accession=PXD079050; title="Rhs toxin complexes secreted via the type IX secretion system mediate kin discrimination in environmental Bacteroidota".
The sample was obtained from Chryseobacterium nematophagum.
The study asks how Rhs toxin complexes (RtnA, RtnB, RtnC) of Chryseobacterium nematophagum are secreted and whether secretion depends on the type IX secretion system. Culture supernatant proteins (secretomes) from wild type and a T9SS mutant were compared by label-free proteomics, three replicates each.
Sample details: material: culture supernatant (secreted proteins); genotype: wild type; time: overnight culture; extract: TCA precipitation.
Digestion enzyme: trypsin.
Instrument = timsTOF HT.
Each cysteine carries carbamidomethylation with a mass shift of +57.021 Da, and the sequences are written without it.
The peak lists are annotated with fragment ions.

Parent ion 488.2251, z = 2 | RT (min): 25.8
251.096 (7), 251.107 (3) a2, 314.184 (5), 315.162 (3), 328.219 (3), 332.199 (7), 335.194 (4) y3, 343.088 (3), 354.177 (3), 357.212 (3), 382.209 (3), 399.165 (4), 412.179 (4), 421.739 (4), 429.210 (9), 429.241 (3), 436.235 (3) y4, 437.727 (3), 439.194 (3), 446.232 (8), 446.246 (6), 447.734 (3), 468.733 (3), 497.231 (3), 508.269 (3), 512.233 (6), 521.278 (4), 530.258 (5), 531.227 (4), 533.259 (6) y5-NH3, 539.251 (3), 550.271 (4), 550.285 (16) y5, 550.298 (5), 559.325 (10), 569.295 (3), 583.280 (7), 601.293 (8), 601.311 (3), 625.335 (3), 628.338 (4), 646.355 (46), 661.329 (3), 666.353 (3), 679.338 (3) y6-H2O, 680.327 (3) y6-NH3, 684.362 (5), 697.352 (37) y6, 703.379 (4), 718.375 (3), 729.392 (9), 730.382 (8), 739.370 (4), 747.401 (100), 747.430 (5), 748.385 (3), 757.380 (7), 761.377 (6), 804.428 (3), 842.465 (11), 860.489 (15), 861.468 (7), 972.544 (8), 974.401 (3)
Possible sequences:
1. DYFNTSTK, very high
Modifications: none
Monoisotopic mass: 974.4345 Da
Matched intensity: 15%
Bonds covered: 4 of 7
Protein match: 1-phosphatidylinositol phosphodiesterase (D1632_04085, A0A3M7LGE2)
Taxon: Chryseobacterium nematophagum
Observed mass: 974.436 Da